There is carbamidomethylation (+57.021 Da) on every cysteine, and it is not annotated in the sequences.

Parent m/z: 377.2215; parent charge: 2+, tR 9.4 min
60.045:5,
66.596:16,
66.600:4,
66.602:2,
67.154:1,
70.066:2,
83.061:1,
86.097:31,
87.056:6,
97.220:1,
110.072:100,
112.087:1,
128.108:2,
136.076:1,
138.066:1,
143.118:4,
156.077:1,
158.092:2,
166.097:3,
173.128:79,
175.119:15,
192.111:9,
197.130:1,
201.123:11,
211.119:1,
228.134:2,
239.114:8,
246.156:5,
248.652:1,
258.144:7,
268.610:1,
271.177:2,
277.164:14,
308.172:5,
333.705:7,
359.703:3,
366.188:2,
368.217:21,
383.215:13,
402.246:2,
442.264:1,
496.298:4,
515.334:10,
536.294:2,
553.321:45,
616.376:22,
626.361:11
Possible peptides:
- SLGLHAR, very high, 99%
Theoretical neutral mass: 752.4293 Da | Error: -1.2 ppm | Intensity explained: 76% | Species: Myxococcus xanthus | Neutral mass: 752.428 Da | Order not fixed by the main ion series: none
Matched peaks: y1 = 175.119, y2 = 246.156, y3 = 383.215, y4 = 496.298, y4^2 = 248.652, y5 = 553.321, y5^2 = 277.164, y6^2 = 333.705, b2 = 201.123, b3 = 258.144, y1-NH3 = 158.092, y3-NH3 = 366.188, y5-NH3 = 536.294, a1 = 60.045, a2 = 173.128, p-H2O^2 = 368.217, int GLH = 308.172, imm(L/I) = 86.097, imm(H) = 110.072, imm(R-NH3) = 112.087

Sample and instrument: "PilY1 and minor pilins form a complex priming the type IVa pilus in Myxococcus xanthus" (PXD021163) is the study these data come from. The sample material stems from Myxococcus xanthus DK 1622. The sample: strain: DK1622 derivative. The digesting enzyme was trypsin. Source instrument: Q Exactive.